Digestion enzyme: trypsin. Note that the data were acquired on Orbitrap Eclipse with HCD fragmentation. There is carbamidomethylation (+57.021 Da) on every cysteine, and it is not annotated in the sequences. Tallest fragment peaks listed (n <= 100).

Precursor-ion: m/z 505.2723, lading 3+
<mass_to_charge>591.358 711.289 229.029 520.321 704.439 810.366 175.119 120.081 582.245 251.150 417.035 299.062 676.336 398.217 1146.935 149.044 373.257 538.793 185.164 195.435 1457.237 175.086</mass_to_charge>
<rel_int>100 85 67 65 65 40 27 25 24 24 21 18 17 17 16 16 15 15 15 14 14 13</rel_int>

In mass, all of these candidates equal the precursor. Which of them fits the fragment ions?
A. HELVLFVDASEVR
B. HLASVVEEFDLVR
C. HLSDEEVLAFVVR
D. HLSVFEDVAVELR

Which one? C, HLSDEEVLAFVVR. For the b and y ions, the match counts are 2 for A, 2 for B, 9 for C and 2 for D.

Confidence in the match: 99%
Identified fragments:
175.119 y1
373.257 y3
520.321 y4
591.358 y5
704.439 y6
251.150 b2
582.245 b5
711.289 b6
810.366 b7
120.081 immonium F